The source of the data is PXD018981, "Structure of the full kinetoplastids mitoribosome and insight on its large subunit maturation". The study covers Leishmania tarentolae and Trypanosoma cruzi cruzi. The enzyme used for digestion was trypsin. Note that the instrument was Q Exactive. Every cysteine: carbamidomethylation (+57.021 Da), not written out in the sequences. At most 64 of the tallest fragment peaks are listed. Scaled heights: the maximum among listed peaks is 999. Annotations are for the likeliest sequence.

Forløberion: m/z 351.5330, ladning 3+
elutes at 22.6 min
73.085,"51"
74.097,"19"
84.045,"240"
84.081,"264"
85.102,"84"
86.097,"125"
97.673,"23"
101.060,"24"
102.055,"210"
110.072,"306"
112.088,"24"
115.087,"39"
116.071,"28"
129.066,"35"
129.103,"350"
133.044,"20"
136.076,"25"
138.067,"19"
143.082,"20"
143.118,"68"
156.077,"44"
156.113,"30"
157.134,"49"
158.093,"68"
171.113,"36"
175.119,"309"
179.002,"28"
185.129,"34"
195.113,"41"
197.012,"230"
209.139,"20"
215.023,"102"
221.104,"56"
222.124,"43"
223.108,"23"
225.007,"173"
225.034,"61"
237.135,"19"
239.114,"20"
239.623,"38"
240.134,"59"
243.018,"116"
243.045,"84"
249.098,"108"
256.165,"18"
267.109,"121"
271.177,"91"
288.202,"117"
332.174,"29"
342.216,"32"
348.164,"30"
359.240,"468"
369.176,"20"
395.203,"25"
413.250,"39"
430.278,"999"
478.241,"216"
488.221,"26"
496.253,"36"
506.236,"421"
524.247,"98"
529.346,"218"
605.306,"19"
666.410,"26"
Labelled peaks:
mz,ion
175.119,y_1
288.202,y_2
359.240,y_3
430.278,y_4
529.346,y_5
666.410,y_6
524.247,b_4
158.093,y_1-NH3
271.177,y_2-NH3
342.216,y_3-NH3
413.250,y_4-NH3
240.134,b_2-H2O
369.176,b_3-H2O
506.236,b_4-H2O
605.306,b_5-H2O
102.055,a_1
496.253,a_4
115.087,int AA-CO
143.082,int AA
143.118,int VA-CO
157.134,int AL-CO
171.113,int VA
185.129,int AL
209.139,int HV-CO
237.135,int HV
239.114,int EH-CO
249.098,int EH-H2O
256.165,int AAL
267.109,int EH
395.203,int KEH
84.045,immonium E-H2O
84.081,immonium K-NH3
86.097,immonium L/I
110.072,immonium H
112.088,immonium R-NH3
Peptide: EKEHVAALR
Confidence in the match: 0.99
PTMs: none | Elemental formula: C45H77N15O14 | Calculated monoisotopic mass: 1051.5774 Da | Mass error: -0.3 ppm | Matched intensity: 70% | Cleavages seen: 6 of 8 | Protein: Uncharacterized protein (LtaPh_3408100, A0A640KRK2) | Location: 313-321 | Residues the ladder does not order: E1-E3